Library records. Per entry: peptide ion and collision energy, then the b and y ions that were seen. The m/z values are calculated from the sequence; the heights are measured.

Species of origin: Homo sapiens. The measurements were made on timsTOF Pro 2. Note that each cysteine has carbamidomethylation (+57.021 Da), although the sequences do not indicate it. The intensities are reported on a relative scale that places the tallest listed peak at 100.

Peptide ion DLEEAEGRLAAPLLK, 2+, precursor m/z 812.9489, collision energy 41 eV
358.161	76	b3
470.334	97	y4
541.371	10	y5
558.241	16	b5
612.408	100	y6
725.492	63	y7
900.406	76	b8
938.615	40	y9
1013.490	71	b9
1067.657	50	y10
1084.527	72	b10
1138.694	32	y11
1155.564	70	b11
1365.701	48	b13
1478.785	53	b14

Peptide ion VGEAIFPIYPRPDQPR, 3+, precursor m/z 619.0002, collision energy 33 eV
286.140	25	b3
357.177	9	b4
515.257	18	y4
612.310	27	y5
619.836	19	y10 2+
670.872	100	b12 2+
693.370	14	y11 2+
728.385	16	b13 2+
749.912	97	y12 2+
785.430	98	y13 2+
827.466	13	b8
849.952	18	y14 2+
1340.736	11	b12

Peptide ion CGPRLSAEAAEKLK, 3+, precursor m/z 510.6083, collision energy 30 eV
330.208	46	y6 2+
336.168	57	b6 2+
388.292	31	y3
394.729	40	y7 2+
430.248	35	y8 2+
436.208	48	b8 2+
471.213	41	b4
471.727	63	b9 2+
473.764	51	y9 2+
517.334	38	y4
584.297	49	b5
588.372	96	y5
608.356	47	y11 2+
656.883	71	y12 2+
659.409	100	y6
671.329	54	b6
685.394	58	y13 2+
692.356	56	b13 2+
742.366	71	b7
788.451	53	y7
859.488	32	y8
871.409	26	b8
942.446	24	b9
946.520	29	y9
1013.483	36	b10
1142.526	16	b11

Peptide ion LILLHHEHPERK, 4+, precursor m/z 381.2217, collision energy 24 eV
265.158	62	y4 2+
333.688	88	y5 2+
364.234	68	b6 2+
466.738	28	y7 2+
529.309	100	y4
535.268	63	y8 2+
648.352	99	y10 2+
666.368	68	y5
704.894	38	y11 2+
795.411	62	y6
932.470	62	y7
1069.529	35	y8

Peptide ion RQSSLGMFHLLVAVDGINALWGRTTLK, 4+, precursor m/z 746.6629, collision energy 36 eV
361.245	36	y3
431.251	60	y7 2+
487.793	100	y8 2+
522.756	54	b9 2+
579.298	87	b10 2+
629.337	38	b6
635.840	47	b11 2+
665.385	86	y12 2+
675.415	68	y6
685.374	77	b12 2+
720.893	55	b13 2+
722.899	43	y13 2+
760.377	37	b7
772.433	51	y14 2+
807.952	77	y15 2+
856.451	47	b16 2+
857.486	69	y16 2+
861.494	31	y7
907.445	20	b8
912.993	55	b17 2+
914.028	23	y17 2+
970.015	47	b18 2+
970.570	53	y18 2+
974.578	31	y8
1005.533	35	b19 2+
1039.099	40	y19 2+
1045.615	17	y9
1157.588	37	b10
1159.658	6	y10
1306.723	11	y24 2+
1329.764	20	y12

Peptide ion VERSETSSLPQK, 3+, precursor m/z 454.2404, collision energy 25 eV
372.224	97	y3
566.801	52	y10 2+
572.340	92	y5
601.294	21	b5
631.323	100	y11 2+
659.372	64	y6
789.374	81	b7
876.406	52	b8

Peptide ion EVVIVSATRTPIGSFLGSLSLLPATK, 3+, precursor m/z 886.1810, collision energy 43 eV
229.118	36	b2
319.198	27	y3
328.187	46	b3
416.250	12	y4
441.271	54	b4
529.334	39	y5
540.339	62	b5
627.371	33	b6
633.874	44	b12 2+
642.419	28	y6
698.408	19	b7
729.451	100	y7
799.456	45	b8
800.969	22	y16 2+
835.977	26	b16 2+
842.535	32	y8
851.493	42	y17 2+
908.004	42	b18 2+
929.543	42	y18 2+
929.567	22	y9
955.557	19	b9
986.588	19	y10
1015.586	29	y20 2+
1056.605	37	b10
1059.102	73	y21 2+
1099.672	14	y11
1108.636	72	y22 2+
1165.178	70	y23 2+
1214.712	37	y24 2+
1246.741	4	y12
1266.742	8	b12
1410.795	21	b14

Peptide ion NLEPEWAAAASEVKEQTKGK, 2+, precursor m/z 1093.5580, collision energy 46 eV
690.378	100	y6
818.473	29	y7
1046.584	83	y9
1053.500	42	b10
1140.532	58	b11
1269.575	12	b12
1275.690	52	y12